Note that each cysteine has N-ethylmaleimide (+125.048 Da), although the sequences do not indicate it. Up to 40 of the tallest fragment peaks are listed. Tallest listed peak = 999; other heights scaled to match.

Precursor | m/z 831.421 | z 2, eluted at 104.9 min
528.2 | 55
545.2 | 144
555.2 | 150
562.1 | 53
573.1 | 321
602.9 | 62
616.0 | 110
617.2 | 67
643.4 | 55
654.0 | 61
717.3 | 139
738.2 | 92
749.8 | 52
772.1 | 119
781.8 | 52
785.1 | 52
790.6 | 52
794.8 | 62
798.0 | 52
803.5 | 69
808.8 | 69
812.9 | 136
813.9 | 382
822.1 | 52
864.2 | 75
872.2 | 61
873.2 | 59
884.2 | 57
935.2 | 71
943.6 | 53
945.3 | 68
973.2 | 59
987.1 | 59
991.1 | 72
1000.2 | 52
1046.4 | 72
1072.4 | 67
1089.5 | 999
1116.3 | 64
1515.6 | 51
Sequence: GVLFGVPGAFTPGCSK
Chance of being right: 0.90
Other possibilities: none found
PTMs: only the fixed ones | Elemental formula: C77H116N18O21S | Cleavages seen: 6 of 15 | Protein: Peroxiredoxin-5, mitochondrial (Prdx5, P99029) | Organism: Mus musculus | Neutral mass: 1660.827 Da
Annotation:
a(6) or y(10)^2	545.2
b(6)-H2O	555.2
b(6)	573.1
y(5)	616.0
y(6)	717.3
y(7)	864.2
y(8)	935.2
b(10)	945.3
b(11)	1046.4
y(10)-NH3	1072.4
y(10)	1089.5
b(15)	1515.6

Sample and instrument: Cleavage enzyme: trypsin. Spectra were recorded on Orbitrap Fusion Lumos using CID fragmentation. Fragment m/z values are accurate only to about 0.5.